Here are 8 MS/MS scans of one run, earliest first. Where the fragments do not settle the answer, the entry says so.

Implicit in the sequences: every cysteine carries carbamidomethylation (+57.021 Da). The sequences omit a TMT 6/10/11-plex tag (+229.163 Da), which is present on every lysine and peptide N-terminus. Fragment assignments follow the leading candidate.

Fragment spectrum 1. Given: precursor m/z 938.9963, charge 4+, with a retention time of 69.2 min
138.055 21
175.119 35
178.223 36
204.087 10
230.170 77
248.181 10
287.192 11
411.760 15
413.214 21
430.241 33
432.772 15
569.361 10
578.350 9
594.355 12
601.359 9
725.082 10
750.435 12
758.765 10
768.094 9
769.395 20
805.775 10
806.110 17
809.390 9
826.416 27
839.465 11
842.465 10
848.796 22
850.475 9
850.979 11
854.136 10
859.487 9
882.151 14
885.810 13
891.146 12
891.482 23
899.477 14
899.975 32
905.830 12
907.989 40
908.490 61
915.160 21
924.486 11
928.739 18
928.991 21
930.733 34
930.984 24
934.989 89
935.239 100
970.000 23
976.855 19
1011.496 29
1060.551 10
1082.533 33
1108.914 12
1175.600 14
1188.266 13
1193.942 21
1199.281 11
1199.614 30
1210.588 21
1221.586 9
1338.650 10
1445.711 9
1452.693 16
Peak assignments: {"y1": 175.119, "y4": 430.241, "y7": 769.395, "y8": 826.416, "y10": 1011.496, "y11": 1082.533, "y12": 1210.588, "y13": 1338.650, "y14": 1452.693, "y16^2": 970.000, "b1": 287.192, "b6^2": 432.772, "b13^2": 750.435, "b15^2": 850.475, "b16^2": 907.989, "b19^3": 805.775, "b21^3": 891.146, "y4-NH3": 413.214, "y8-NH3": 809.390, "b4-NH3": 594.355, "b16-NH3^2": 899.477, "internal PARPR": 578.350, "cleaved tag": 230.170, "b19^3 M+1": 806.110, "b15^2 M+1": 850.979, "b21^3 M+1": 891.482, "b16^2 M+1": 908.490}
Proposed peptide: GPARPRPAPAIGEAEDKENQQAANGPNQPSAR [probable, 90%]
Mass error: +1.4 ppm
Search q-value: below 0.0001
Stretches of unproven order: P2-R6, P7-E13, A14-E15, K17-E18, A23-N24, P26-Q28, P29-A31

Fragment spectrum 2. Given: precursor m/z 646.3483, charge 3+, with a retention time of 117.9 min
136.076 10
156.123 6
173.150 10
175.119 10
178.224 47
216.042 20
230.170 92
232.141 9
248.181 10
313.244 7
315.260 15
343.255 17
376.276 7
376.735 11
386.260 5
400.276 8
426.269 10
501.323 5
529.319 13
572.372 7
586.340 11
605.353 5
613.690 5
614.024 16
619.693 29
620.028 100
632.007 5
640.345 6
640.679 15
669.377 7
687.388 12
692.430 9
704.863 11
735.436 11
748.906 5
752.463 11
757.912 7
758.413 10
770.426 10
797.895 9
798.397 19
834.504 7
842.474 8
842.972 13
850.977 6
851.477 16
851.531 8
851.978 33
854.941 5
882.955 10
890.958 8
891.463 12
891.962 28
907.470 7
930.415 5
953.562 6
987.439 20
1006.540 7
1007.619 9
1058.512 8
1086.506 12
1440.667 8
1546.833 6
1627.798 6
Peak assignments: {"y1": 175.119, "y2": 232.141, "y4": 752.463, "y4^2": 376.735, "y5": 851.531, "y5^2": 426.269, "y7": 1007.619, "y10^2": 704.863, "y12^2": 797.895, "b1": 343.255, "b2": 400.276, "b3": 529.319, "b4": 586.340, "b5": 687.388, "b6": 930.415, "b7": 987.439, "b8": 1086.506, "y3-NH3": 572.372, "y4-NH3": 735.436, "y5-NH3": 834.504, "b5-H2O": 669.377, "a1": 315.260, "a3": 501.323, "a8": 1058.512, "p-H3PO4^3": 613.690, "p-H2O^3": 640.345, "p-NH3^3": 640.679, "imm. Y": 136.076, "imm. Y(ph)": 216.042, "cleaved tag": 230.170}
Proposed peptide: IGEGTY(+79.97)GVVYKGR [secure, 98%]
Mass error: +0.3 ppm
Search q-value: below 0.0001
Stretches of unproven order: Y10-K11

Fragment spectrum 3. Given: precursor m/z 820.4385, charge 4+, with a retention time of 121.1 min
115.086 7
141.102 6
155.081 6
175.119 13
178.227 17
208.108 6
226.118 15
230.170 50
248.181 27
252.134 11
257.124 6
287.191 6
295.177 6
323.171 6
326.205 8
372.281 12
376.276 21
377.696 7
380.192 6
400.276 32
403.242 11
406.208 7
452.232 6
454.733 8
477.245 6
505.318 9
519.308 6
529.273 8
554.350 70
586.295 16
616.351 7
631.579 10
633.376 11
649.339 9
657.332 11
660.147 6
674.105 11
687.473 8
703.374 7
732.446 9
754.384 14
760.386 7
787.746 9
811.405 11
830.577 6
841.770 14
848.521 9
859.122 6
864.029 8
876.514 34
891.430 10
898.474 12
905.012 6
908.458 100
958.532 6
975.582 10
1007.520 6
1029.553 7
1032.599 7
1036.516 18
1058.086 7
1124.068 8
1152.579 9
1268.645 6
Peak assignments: {"y1": 175.119, "y5": 529.273, "y6": 586.295, "y7": 657.332, "y8": 754.384, "y8^2": 377.696, "y9": 811.405, "y9^2": 406.208, "y10": 908.458, "y10^2": 454.733, "y12": 1036.516, "y23^2": 1124.068, "y24^2": 1152.579, "b1": 287.191, "b2": 400.276, "b4": 554.350, "b8": 876.514, "b9": 975.582, "b10": 1032.599, "b17^2": 958.532, "b20^2": 1058.086, "y10-NH3": 891.430, "a2": 372.281, "a8": 848.521, "internal PG": 155.081, "internal PGA": 226.118, "internal PGP": 252.134, "internal GAQ": 257.124, "internal PPGA": 323.171, "internal PGPAG": 380.192, "internal PGPPGA": 477.245, "cleaved tag": 230.170}
Proposed peptide: GLPGPPGAVGPAGKDGEAGAQGAPGPAGPAGER [secure, 99%]
Mass error: +1.2 ppm
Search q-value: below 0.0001
Stretches of unproven order: P3-G4, P5-A8, P11-E17, A18-A20, G22-A23, P29-E32

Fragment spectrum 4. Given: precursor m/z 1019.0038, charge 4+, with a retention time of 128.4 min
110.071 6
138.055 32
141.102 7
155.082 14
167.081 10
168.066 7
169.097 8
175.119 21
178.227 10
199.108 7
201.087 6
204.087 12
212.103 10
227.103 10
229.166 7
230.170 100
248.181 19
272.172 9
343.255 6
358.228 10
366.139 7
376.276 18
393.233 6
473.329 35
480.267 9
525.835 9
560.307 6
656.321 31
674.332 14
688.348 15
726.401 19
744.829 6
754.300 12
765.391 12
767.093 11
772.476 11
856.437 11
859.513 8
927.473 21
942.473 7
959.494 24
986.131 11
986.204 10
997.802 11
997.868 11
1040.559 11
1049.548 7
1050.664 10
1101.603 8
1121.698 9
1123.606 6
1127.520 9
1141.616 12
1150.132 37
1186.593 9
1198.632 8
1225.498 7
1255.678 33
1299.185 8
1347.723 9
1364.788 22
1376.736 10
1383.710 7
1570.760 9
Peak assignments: {"y1": 175.119, "y7": 1050.664, "y7^2": 525.835, "y8": 1121.698, "y10": 1364.788, "y17^2": 1101.603, "y18^2": 1150.132, "y18^3": 767.093, "y20^2": 1255.678, "y21^2": 1299.185, "y22^2": 1347.723, "b1": 358.228, "b4": 754.300, "b9": 1225.498, "y18-NH3^2": 1141.616, "y19-NH3^2": 1198.632, "b4-H3PO4": 656.321, "b9-H3PO4": 1127.520, "internal GPG": 212.103, "cleaved tag": 230.170}
Proposed peptide: QNS(+79.97)DPTSEGPGPSPNPPSWVRPDNEAPPKVPQR [uncertain, 45%]; else QNSDPTS(+79.97)EGPGPSPNPPSWVRPDNEAPPKVPQR [outside chance, 25%]; else QNSDPT(+79.97)SEGPGPSPNPPSWVRPDNEAPPKVPQR [outside chance, 20%]
Positional isomers that this scan does not fully resolve.

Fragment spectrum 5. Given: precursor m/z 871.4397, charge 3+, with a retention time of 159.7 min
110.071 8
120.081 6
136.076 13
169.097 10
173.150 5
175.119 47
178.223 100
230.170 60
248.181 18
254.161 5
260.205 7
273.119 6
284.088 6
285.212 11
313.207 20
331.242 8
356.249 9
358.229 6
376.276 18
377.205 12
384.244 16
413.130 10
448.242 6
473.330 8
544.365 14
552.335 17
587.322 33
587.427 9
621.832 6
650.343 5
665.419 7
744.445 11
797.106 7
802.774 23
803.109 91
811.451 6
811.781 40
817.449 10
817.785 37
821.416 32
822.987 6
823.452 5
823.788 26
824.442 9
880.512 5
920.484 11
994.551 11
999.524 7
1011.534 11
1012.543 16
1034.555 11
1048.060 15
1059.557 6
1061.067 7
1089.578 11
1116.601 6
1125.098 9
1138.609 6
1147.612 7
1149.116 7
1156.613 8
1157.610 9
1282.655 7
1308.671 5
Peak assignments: {"y1": 175.119, "y7": 821.416, "y8": 920.484, "y10^2": 587.322, "b1": 377.205, "b2": 448.242, "y2-NH3": 273.119, "y9-NH3": 1059.557, "y10-NH3": 1156.613, "y11-H3PO4^2": 621.832, "b2-CH4SO": 384.244, "b4-CH4SO": 552.335, "b5-CH4SO": 665.419, "b8-CH4SO": 880.512, "b9-CH4SO": 994.551, "imm. Y": 136.076, "cleaved tag": 230.170, "y10-NH3 M+1": 1157.610}
Proposed peptide: M(+15.99)APALSGANLTS(+79.97)PRVPLSAYDR [favoured, 65%]; else M(+15.99)APALS(+79.97)GANLTSPRVPLSAYDR [outside chance, 20%]
Positional isomers that this scan does not fully resolve.

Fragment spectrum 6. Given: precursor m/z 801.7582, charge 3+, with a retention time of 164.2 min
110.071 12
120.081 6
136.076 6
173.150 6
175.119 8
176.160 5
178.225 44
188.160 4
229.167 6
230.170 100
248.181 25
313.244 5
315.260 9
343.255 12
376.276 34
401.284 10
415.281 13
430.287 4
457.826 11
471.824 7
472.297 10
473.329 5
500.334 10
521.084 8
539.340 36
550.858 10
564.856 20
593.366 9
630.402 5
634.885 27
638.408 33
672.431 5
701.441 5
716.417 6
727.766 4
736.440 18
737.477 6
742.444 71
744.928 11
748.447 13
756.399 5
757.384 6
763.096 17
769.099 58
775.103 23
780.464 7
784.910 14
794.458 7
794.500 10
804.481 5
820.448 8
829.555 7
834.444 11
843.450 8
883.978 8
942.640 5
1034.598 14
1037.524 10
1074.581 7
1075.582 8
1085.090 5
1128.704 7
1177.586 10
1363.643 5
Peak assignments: {"y1": 376.276, "y2": 539.340, "y3": 638.408, "y4": 737.477, "y5": 794.500, "y6": 1037.524, "b1": 343.255, "b2": 472.297, "b3": 829.555, "b3^2": 415.281, "b4": 942.640, "b4^2": 471.824, "b5^2": 500.334, "b6": 1128.704, "b6^2": 564.856, "b7^2": 593.366, "y8-H3PO4": 1177.586, "y10-H3PO4": 1363.643, "b8-H3PO4^2": 634.885, "b9-H3PO4^2": 756.399, "b10-H3PO4^2": 784.910, "b11-H3PO4^2": 834.444, "b12-H3PO4^2": 883.978, "a1": 315.260, "p-H3PO4^3": 769.099, "imm. Y": 136.076, "cleaved tag": 230.170}
Proposed peptide: IEKIGEGT(+79.97)Y(+79.97)GVVYK [secure, 99%]
Mass error: +0.8 ppm
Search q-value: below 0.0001
Stretches of unproven order: none

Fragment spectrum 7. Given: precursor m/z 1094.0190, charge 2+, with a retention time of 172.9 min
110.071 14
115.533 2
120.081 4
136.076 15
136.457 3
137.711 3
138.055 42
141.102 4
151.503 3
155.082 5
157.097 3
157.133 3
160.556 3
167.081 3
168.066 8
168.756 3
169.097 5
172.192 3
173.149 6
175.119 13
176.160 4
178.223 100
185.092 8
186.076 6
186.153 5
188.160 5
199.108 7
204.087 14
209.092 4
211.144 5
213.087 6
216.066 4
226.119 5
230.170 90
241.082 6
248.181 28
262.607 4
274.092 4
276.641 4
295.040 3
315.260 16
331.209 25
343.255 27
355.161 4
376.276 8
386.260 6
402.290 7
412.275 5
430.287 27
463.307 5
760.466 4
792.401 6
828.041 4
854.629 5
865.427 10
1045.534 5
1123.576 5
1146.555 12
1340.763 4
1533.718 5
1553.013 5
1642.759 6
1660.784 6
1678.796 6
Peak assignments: {"y1": 175.119, "y3": 331.209, "y7": 792.401, "y10": 1146.555, "b1": 343.255, "b2": 430.287, "b2-H2O": 412.275, "a1": 315.260, "a2": 402.290, "internal PQE": 355.161, "imm. F": 120.081, "imm. Y": 136.076, "cleaved tag": 230.170}
Proposed peptide: LSPPYSS(+79.97)PQEFAQDVGR [uncertain, 60%]; else LSPPYS(+79.97)SPQEFAQDVGR [outside chance, 15%]; else LSPPY(+79.97)SSPQEFAQDVGR [outside chance, 10%]
Positional isomers that this scan does not fully resolve.

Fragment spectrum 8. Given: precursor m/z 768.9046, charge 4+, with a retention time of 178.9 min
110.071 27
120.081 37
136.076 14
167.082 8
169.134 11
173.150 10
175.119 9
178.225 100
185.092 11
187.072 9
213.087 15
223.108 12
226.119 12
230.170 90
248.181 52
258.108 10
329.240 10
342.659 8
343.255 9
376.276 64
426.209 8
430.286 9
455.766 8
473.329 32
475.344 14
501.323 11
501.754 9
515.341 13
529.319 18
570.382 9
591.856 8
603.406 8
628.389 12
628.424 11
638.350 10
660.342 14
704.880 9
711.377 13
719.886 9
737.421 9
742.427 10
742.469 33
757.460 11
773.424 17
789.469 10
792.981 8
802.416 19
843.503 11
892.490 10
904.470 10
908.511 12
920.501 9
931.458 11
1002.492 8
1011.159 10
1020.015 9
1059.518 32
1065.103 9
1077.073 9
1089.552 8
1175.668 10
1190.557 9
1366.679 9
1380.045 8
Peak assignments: {"y1": 376.276, "y2": 473.329, "y13^2": 892.490, "b5": 802.416, "b6": 931.458, "b7": 1002.492, "b8": 1059.518, "b9": 1190.557, "y11-H3PO4^2": 757.460, "y12-H3PO4^2": 792.981, "y13-H3PO4^2": 843.503, "internal EAG": 258.108, "cleaved tag": 230.170}
Proposed peptide: QVDTEEAGMVTAATASNVKAS(+79.97)PK [favoured, 70%]; else QVDTEEAGMVTAATAS(+79.97)NVKASPK [outside chance, 15%]; else QVDTEEAGMVTAAT(+79.97)ASNVKASPK [outside chance, 10%]
Positional isomers that this scan does not fully resolve.

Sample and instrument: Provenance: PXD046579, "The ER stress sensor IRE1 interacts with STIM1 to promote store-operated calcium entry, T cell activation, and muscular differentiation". Organism(s): Mus musculus. Lysis, trypsin digestion, TMT labelling, pooling, Fe-NTA phosphopeptide enrichment; nanoLC C18 180 min gradient on Orbitrap Fusion Lumos, DDA with HCD MS2 in Orbitrap. Sample details: strain: mouse embryonic fibroblasts; material: cells; medium: 25 mM glucose medium; extract: Fe-NTA phosphopeptide enrichment; mixed genotypes: IRE1 knockout and IRE1 knockout with IRE1-HA re-expression. Digested with trypsin. The mass spectrometer used was Orbitrap Fusion Lumos, with HCD as the fragmentation method.